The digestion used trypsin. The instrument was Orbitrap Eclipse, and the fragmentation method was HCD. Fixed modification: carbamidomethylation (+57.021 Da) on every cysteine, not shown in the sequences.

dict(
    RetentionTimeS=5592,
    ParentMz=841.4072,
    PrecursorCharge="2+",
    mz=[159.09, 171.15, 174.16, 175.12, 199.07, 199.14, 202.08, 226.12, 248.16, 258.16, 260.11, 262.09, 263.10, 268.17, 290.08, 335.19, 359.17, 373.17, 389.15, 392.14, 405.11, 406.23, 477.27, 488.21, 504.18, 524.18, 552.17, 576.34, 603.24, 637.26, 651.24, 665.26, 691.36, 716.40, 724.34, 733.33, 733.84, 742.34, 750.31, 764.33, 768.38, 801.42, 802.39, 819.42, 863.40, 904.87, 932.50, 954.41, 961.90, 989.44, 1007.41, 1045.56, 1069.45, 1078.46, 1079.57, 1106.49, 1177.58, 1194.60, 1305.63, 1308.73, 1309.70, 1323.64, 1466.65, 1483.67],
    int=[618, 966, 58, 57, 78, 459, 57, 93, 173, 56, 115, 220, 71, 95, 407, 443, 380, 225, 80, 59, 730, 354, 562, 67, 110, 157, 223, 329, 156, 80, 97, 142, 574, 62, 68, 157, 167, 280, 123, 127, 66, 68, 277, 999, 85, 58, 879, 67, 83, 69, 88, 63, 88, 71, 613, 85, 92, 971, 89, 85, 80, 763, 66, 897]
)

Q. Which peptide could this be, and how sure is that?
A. VVCEDFLQDVAASTK
Match probability: 99%
Other possibilities: nothing close

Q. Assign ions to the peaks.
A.
| m/z | ion |
|---|---|
| 248.16 | y2 |
| 335.19 | y3 |
| 406.23 | y4 |
| 477.27 | y5 |
| 576.34 | y6 |
| 691.36 | y7 |
| 819.42 | y8 |
| 932.50 | y9 |
| 1079.57 | y10 |
| 1194.60 | y11 |
| 1323.64 | y12 |
| 1483.67 | y13 |
| 742.34 | y13++ |
| 199.14 | b2 |
| 359.17 | b3 |
| 488.21 | b4 |
| 603.24 | b5 |
| 750.31 | b6 |
| 863.40 | b7 |
| 802.39 | y8-NH3 |
| 1305.63 | y12-H2O |
| 1466.65 | y13-NH3 |
| 733.33 | y13-H2O++ |
| 171.15 | a2 |
| 260.11 | internal VC |
| 262.09 | internal CE-CO |
| 263.10 | internal DF |
| 290.08 | internal CE |
| 389.15 | internal VCE |
| 392.14 | internal EDF |
| 405.11 | internal CED |
| 504.18 | internal VCED |
| 552.17 | internal CEDF |